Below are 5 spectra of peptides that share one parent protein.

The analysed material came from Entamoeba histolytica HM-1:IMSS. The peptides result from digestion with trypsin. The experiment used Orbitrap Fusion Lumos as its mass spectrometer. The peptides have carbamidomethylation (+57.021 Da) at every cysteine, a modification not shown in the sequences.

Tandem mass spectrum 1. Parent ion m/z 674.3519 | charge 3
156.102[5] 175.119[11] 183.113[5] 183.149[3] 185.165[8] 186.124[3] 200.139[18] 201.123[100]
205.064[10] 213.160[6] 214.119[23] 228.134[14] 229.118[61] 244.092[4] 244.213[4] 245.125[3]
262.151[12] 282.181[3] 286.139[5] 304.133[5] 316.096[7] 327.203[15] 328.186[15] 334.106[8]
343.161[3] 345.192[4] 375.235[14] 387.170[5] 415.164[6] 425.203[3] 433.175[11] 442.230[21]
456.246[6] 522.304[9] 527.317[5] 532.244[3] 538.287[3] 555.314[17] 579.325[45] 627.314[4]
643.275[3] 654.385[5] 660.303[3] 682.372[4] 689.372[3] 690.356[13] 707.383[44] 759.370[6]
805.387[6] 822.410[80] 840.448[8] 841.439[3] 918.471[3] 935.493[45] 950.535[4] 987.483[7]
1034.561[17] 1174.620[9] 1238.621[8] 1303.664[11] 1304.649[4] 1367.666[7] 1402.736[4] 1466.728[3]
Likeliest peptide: DIVNIVEGM[Oxidation]VLDQGFLSR (99%)
Identified fragments: 175.12 (y1); 262.15 (y2); 375.24 (y3); 522.30 (y4); 579.33 (y5); 707.38 (y6); 822.41 (y7); 935.49 (y8); 1034.56 (y9); 1238.62 (y11); 1367.67 (y12); 1466.73 (y13); 229.12 (b2); 328.19 (b3); 442.23 (b4); 555.31 (b5); 654.39 (b6); 840.45 (b8); 987.48 (b9); 245.13 (y2-NH3); 689.37 (y6-H2O); 690.36 (y6-NH3); 345.19 (y6-H2O²⁺); 805.39 (y7-NH3); 918.47 (y8-NH3); 1174.62 (y11-CH4SO); 1303.66 (y12-CH4SO); 1402.74 (y13-CH4SO); 425.20 (b4-NH3); 538.29 (b5-NH3); 201.12 (a2); 527.32 (a5); 185.17 (internal IV-CO); 186.12 (internal VN-CO); 200.14 (internal NI-CO); 205.06 (internal GM[Oxidation]); 213.16 (internal IV); 214.12 (internal VN); 228.13 (internal NI); 244.09 (internal DQ); 286.14 (internal VEG); 304.13 (internal GM[Oxidation]V); 316.10 (internal EGM[Oxidation]-H2O); 327.20 (internal IVN); 334.11 (internal EGM[Oxidation]); 433.18 (internal VEGM[Oxidation]); 456.25 (internal NIVE)
Looks chimeric with: IPATVAETVSTPLLGFFEK, 3+, precursor 674.04. Ions: 282.18 (b3); 627.31 (y5); 682.37 (b7); 950.54 (y8)

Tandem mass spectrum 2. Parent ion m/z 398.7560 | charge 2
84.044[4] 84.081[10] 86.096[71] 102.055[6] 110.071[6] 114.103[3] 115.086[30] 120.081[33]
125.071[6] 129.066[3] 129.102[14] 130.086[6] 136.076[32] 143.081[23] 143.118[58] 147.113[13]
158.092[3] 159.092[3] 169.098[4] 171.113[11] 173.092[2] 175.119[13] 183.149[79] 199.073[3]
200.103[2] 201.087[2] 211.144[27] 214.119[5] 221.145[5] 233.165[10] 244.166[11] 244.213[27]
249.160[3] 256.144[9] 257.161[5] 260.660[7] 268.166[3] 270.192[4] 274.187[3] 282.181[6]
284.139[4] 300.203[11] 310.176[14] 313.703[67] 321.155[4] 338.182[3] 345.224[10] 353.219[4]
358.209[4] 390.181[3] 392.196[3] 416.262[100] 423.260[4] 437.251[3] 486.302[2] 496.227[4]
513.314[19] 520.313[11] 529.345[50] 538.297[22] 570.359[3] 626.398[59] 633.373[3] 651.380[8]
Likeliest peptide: GLPIAAVR (99%)
Identified fragments: 175.12 (y1); 274.19 (y2); 345.22 (y3); 416.26 (y4); 529.35 (y5); 626.40 (y6); 313.70 (y6²⁺); 171.11 (b2); 268.17 (b3); 158.09 (y1-NH3); 257.16 (y2-NH3); 143.12 (a2); 115.09 (internal AA-CO); 143.08 (internal AA); 183.15 (internal LP-CO); 211.14 (internal LP); 282.18 (internal PIA); 353.22 (internal PIAA); 86.10 (L/I immonium)

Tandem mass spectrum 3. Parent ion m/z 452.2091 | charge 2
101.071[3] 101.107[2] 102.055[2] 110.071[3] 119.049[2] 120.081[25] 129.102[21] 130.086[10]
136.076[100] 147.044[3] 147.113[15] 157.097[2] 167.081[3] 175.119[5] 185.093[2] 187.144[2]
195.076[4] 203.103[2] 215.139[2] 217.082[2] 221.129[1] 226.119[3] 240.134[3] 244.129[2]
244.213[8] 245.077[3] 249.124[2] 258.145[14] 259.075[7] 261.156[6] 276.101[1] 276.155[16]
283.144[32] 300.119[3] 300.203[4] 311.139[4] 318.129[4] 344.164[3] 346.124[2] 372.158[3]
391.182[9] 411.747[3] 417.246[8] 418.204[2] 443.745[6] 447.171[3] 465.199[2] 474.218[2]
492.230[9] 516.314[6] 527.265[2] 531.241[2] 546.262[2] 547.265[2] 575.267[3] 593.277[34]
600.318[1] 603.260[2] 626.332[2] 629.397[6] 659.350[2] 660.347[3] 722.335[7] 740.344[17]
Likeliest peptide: YFTTDEK (99%)
Identified fragments: 147.11 (y1); 276.16 (y2); 391.18 (y3); 492.23 (y4); 593.28 (y5); 740.34 (y6); 311.14 (b2); 129.10 (y1-H2O); 130.09 (y1-NH3); 258.15 (y2-H2O); 474.22 (y4-H2O); 575.27 (y5-H2O); 722.34 (y6-H2O); 283.14 (a2); 185.09 (internal TT-H2O); 203.10 (internal TT); 217.08 (internal TD); 221.13 (internal FT-CO); 245.08 (internal DE); 249.12 (internal FT); 300.12 (internal TTD-H2O); 318.13 (internal TTD); 346.12 (internal TDE); 447.17 (internal TTDE); 465.20 (internal FTTD); 101.11 (K immonium); 102.06 (E immonium); 120.08 (F immonium); 136.08 (Y immonium)

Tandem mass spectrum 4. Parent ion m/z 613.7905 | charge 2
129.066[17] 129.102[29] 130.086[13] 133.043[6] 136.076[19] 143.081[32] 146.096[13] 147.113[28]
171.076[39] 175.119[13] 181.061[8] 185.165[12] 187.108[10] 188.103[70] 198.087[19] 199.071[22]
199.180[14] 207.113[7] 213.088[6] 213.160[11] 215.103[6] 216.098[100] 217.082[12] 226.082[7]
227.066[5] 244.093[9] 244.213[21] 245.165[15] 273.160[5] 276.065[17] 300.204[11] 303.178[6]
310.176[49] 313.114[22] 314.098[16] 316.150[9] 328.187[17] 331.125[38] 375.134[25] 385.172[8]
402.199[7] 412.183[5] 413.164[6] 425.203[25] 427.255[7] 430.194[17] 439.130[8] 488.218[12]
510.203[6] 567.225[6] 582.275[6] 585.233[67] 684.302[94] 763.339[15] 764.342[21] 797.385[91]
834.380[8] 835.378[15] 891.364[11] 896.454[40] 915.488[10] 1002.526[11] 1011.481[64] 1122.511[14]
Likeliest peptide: NTDVIVCDYK (99%)
Identified fragments: 147.11 (y1); 310.18 (y2); 425.20 (y3); 585.23 (y4); 684.30 (y5); 797.39 (y6); 896.45 (y7); 1011.48 (y8); 216.10 (b2); 331.13 (b3); 430.19 (b4); 129.10 (y1-H2O); 130.09 (y1-NH3); 567.23 (y4-H2O); 198.09 (b2-H2O); 199.07 (b2-NH3); 313.11 (b3-H2O); 314.10 (b3-NH3); 412.18 (b4-H2O); 413.16 (b4-NH3); 188.10 (a2); 402.20 (a4); 185.17 (internal VI-CO); 187.11 (internal DV-CO); 213.16 (internal VI); 215.10 (internal DV); 217.08 (internal TD); 276.07 (internal CD); 316.15 (internal TDV); 328.19 (internal DVI); 375.13 (internal VCD); 427.26 (internal DVIV); 439.13 (internal CDY); 488.22 (internal IVCD); 133.04 (C(cam) immonium); 136.08 (Y immonium)

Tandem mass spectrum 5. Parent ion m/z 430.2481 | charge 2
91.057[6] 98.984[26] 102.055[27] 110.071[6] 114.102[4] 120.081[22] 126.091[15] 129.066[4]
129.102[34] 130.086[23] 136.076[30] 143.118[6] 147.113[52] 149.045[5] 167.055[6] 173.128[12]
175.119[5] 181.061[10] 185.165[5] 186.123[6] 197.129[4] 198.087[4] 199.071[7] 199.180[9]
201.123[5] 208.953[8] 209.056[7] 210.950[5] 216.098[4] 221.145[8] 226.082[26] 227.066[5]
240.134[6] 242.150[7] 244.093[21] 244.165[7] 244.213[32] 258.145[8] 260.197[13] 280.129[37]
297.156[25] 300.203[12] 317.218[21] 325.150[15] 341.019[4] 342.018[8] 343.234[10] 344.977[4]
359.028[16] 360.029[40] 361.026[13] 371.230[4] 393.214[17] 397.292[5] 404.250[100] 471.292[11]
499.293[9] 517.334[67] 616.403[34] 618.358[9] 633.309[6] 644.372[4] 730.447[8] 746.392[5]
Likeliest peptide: ENVLSGIK (99%)
Identified fragments: 147.11 (y1); 260.20 (y2); 317.22 (y3); 404.25 (y4); 517.33 (y5); 616.40 (y6); 730.45 (y7); 244.09 (b2); 129.10 (y1-H2O); 130.09 (y1-NH3); 226.08 (b2-H2O); 227.07 (b2-NH3); 325.15 (b3-H2O); 102.06 (a1); 216.10 (a2); 173.13 (internal LS-CO); 201.12 (internal LS); 240.13 (internal LSG-H2O); 258.15 (internal LSG); 371.23 (internal LSGI)

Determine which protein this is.
Chaperonin 1 60 kDa (EHI_178570, A0A8U0WP12).

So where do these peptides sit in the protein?
ENVLSGIK (21-28), DIVNIVEGMVLDQGFLSR (191-208), YFTTDEK (209-215), NTDVIVCDYK (223-232), GLPIAAVR (275-282).

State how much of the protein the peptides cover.
Coverage by residue: 51 of 536 (10%).